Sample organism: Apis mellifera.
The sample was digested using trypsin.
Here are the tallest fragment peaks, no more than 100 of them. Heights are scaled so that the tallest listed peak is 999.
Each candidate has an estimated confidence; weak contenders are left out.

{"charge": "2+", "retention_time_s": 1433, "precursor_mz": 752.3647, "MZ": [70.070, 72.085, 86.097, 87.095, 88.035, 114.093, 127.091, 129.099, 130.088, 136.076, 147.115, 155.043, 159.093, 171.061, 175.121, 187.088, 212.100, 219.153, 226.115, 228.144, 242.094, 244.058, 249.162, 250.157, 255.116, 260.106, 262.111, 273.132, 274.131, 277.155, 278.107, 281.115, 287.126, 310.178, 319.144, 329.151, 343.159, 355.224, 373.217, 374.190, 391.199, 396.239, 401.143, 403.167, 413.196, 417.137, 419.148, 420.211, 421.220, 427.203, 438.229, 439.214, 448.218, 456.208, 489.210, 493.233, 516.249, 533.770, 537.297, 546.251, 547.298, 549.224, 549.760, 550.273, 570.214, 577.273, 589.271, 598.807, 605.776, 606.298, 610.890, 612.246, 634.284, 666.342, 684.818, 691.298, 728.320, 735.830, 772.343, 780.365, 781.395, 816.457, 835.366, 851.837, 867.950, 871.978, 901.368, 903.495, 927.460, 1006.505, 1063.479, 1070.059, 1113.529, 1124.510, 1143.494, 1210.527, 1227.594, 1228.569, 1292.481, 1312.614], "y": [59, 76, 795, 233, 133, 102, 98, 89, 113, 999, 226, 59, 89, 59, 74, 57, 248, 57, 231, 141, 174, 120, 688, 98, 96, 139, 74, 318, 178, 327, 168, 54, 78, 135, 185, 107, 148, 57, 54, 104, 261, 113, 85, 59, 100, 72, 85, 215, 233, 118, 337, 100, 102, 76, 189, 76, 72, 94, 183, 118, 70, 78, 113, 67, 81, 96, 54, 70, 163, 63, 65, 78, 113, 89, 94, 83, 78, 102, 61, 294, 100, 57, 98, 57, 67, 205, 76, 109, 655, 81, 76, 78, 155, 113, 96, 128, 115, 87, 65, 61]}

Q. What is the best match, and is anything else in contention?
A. IYNWFNEVQYK
Confidence: very high
Next best: -

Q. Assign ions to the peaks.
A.
86.097 imm(L/I)
129.099 y1-H2O+
130.088 y1-NH3+
136.076 imm(Y)
147.115 y1+
159.093 imm(W)
249.162 a2+
277.155 b2+
310.178 y2+
343.159 internal NEV
391.199 b3+
421.220 y3-NH3+
438.229 y3+
537.297 y4+
577.273 b4+
605.776 y9-NH3++
666.342 y5+
780.365 y6+
927.460 y7+
1113.529 y8+
1210.527 y9-NH3+
1227.594 y9+

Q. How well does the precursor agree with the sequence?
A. Calc. m/z 752.3670, error -3.0 ppm.

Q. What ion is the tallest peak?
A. The ion observed at m/z 136.076 is imm(Y). It represents the immonium ion of tyrosine.